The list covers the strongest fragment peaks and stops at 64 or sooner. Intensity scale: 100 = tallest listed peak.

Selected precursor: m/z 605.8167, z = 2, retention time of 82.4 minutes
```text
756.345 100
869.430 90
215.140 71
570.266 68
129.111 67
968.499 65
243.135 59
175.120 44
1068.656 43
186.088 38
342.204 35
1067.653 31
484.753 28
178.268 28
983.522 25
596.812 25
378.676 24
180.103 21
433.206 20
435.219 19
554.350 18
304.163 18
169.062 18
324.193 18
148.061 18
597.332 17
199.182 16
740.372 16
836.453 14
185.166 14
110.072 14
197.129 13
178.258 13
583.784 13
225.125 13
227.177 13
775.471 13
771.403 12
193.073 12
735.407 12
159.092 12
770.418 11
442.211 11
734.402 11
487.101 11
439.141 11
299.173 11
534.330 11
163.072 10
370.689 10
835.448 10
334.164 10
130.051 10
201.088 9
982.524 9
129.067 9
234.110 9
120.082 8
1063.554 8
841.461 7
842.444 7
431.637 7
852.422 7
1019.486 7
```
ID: EIVLWHEER
Match probability: 99%
Matched intensity: 51% | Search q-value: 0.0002 | Organism: Rhizobium etli | Measured neutral mass: 1209.619 Da
Annotated peaks:
| m/z | ion |
|---|---|
| 175.120 | y1 |
| 304.163 | y2 |
| 433.206 | y3 |
| 570.266 | y4 |
| 756.345 | y5 |
| 378.676 | y5++ |
| 869.430 | y6 |
| 435.219 | y6++ |
| 968.499 | y7 |
| 484.753 | y7++ |
| 243.135 | b2 |
| 342.204 | b3 |
| 225.125 | b2-H2O |
| 324.193 | b3-H2O |
| 215.140 | a2 |
| 596.812 | prec-H2O++ |
| 110.072 | imm. H |
| 159.092 | imm. W |

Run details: Species: Rhizobium etli CFN 42. Comparative proteomics of Rhizobium etli CFN42 grown free-living for 6 h in ammonium-succinate minimal medium versus bacteroids isolated from Phaseolus vulgaris nodules at 18 days post-inoculation. Protein profiles were used to identify condition-specific isoenzymes and to infer transcriptional regulatory networks for each state. The sample: strain: CFN42; material: bacteroids from root nodules; setting: symbiosis with Phaseolus vulgaris; time: 18 days post-inoculation. Digestion of the proteins employed trypsin. The instrument was LTQ, and the fragmentation method was HCD.